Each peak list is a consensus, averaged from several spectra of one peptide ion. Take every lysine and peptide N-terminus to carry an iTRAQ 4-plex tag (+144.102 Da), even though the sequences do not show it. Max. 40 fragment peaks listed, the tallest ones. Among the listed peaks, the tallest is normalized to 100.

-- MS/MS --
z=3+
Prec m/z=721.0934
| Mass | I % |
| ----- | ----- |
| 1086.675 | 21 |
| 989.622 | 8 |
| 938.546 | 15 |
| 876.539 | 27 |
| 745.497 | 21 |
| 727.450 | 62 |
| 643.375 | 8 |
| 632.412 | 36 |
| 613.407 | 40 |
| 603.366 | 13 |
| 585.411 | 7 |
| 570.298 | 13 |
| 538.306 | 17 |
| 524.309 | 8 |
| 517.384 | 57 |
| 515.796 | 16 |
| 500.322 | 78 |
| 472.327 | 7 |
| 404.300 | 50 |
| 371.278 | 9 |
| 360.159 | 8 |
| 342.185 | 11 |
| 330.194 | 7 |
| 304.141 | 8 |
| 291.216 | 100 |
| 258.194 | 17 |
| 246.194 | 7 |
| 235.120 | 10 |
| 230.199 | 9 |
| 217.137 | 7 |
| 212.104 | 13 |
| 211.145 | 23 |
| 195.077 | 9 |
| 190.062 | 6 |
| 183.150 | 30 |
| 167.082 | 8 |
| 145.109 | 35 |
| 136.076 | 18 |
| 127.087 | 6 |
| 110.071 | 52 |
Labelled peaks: 291.216 = y1; 404.300 = y2; 517.384 = y3; 632.412 = y4; 745.497 = y5; 876.539 = y6; 989.622 = y7; 1086.675 = y8; 258.194 = b1; 371.278 = b2; 500.322 = b3; 613.407 = b4; 727.450 = b5; 938.546 = b7; 538.306 = b8^2; 643.375 = b10^2; 603.366 = y9-18^2; 230.199 = a1; 472.327 = a3; 585.411 = a4; 183.150 = int(PI-28); 211.145 = int(PI); 212.104 = int(NP); 235.120 = int(HP); 342.185 = int(PIM); 360.159 = int(MID); 570.298 = int(PIMID); 110.071 = imm. H; 145.109 = intact tag
Rank 1: ILEINPNHPIMIDLLK (0.99)
Mods: only the fixed ones
Elemental formula: C94[13C]6H169N23[15N]2O25S
Share of listed intensity explained: 89%
Residues whose order the peaks leave open: P6-N7

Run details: Origin (species): Plasmodium falciparum. Note that fragmentation was by HCD.